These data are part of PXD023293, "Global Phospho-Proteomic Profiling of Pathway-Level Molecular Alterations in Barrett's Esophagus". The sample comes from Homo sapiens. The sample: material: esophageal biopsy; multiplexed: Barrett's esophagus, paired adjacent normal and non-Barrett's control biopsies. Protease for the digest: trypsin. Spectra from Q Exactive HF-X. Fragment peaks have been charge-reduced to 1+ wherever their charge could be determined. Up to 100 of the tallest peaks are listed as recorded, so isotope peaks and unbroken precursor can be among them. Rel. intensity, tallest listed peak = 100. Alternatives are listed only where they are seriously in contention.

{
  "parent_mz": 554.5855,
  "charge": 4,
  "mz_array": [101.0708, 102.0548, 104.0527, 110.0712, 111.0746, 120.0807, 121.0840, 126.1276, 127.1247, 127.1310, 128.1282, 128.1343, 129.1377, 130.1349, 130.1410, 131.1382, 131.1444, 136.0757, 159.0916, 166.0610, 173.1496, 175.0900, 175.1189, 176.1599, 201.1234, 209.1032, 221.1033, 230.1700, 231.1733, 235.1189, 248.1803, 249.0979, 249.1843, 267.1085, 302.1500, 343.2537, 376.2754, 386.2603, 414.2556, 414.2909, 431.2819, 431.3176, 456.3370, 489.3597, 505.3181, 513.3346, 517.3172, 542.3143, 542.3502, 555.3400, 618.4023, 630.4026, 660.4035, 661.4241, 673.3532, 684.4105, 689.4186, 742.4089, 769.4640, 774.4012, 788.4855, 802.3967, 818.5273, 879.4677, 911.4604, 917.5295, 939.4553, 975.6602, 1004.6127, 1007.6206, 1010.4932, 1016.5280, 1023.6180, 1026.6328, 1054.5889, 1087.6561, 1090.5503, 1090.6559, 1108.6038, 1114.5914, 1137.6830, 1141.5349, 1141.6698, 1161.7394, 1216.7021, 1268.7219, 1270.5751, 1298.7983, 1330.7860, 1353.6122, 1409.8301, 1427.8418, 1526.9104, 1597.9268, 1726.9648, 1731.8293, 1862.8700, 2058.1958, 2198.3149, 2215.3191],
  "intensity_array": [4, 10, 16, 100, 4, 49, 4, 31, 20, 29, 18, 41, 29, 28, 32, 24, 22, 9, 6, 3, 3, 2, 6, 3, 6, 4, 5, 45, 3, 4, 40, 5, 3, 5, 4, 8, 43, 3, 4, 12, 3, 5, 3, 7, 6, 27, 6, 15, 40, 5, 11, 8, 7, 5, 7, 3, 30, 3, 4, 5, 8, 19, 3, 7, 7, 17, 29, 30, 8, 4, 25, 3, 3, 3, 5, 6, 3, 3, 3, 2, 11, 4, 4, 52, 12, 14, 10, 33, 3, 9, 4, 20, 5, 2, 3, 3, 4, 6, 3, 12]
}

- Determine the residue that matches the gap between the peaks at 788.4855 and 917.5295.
  Difference 129.0440, in line with glutamate (E) (residue mass 129.0426).

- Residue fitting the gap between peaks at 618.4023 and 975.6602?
  The residue matching the gap of 357.2579 is lysine (K) with a TMT 6/10/11-plex tag, residue mass 357.2579.

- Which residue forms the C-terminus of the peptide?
  It is lysine (K).

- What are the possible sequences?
    (tmt)-LAQFVEHWK(tmt)ELK(tmt) - 0.95

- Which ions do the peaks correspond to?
  - Imm-Q, 101.0708
- Imm-E, 102.0548
- Imm-H, 110.0712
- Imm-H 13C, 111.0746
- Imm-F, 120.0807
- Imm-F 13C, 121.0840
- reporter, 126.1276
- reporter, 127.1247
- reporter, 127.1310
- reporter, 128.1282
- reporter, 128.1343
- reporter, 129.1377
- reporter, 130.1349
- reporter, 130.1410
- reporter, 131.1382
- reporter, 131.1444
- Imm-W, 159.0916
- whole tag, 230.1700
- whole tag 13C, 231.1733
- EH-18 internal, 249.0979
- EH internal, 267.1085
- b1, 343.2537
- y1, 376.2754
- b2, 414.2909
- y2, 489.3597
- b3, 542.3502
- y3, 618.4023
- a4, 661.4241
- b4, 689.4186
- b5, 788.4855
- b6, 917.5295
- y4, 975.6602
- b7, 1054.5889
- y5, 1161.7394
- y6, 1298.7983
- y7-18, 1409.8301
- y7, 1427.8418
- y8, 1526.9104
- b9, 1597.9268
- b10, 1726.9648
- precursor, 2215.3191

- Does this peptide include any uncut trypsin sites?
  Yes, 1; the enzyme did not cut after K9.

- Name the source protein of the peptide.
  Spectrin alpha chain, non-erythrocytic 1 (SPTAN1, Q13813), residues 1845 to 1856.

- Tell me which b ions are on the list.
  b1, b2, b3, b4, b5, b6, b7, b9 and b10.